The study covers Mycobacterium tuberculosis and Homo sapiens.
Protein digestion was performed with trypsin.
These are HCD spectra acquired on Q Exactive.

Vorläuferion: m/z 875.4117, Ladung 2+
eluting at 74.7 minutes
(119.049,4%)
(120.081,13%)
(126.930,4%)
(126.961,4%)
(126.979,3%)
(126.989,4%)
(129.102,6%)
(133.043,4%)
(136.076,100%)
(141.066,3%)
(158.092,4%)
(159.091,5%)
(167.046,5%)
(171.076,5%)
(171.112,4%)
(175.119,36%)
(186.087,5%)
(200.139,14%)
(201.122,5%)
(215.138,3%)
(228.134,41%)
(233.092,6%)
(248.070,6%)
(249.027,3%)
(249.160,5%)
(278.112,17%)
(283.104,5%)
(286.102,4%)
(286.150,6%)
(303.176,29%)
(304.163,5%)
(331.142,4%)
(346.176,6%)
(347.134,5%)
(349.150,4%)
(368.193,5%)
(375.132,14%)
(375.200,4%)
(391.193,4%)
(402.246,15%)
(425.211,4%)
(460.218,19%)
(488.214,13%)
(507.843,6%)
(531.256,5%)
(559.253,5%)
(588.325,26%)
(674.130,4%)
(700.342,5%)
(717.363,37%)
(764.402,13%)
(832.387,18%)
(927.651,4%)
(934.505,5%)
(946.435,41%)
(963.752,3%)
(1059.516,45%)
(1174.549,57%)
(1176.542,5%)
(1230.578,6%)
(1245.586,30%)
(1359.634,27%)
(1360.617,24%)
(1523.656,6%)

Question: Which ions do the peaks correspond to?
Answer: 136.076 -> imm. Y, 1174.549 -> y9, 1059.516 -> y8, 228.134 -> b3, 946.435 -> y7, 717.363 -> y5, 175.119 -> y1, 1245.586 -> y10, 303.176 -> y2, 1359.634 -> y11, 588.325 -> y4, 832.387 -> y6, 278.112 -> internal-YN, 402.246 -> y3, 200.139 -> a3, 488.214 -> b5-17, 286.150 -> y2-17, 186.087 -> internal-NA, 700.342 -> y5-17, 159.091 -> imm. W, 559.253 -> b6-17, 391.193 -> b4, 349.150 -> internal-YNA, 158.092 -> y1-17, 171.112 -> internal-GI

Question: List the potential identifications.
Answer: {"GGIYNADLNDEWVQR": 0.99}

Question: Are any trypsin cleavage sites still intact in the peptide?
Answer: Missed sites: 0.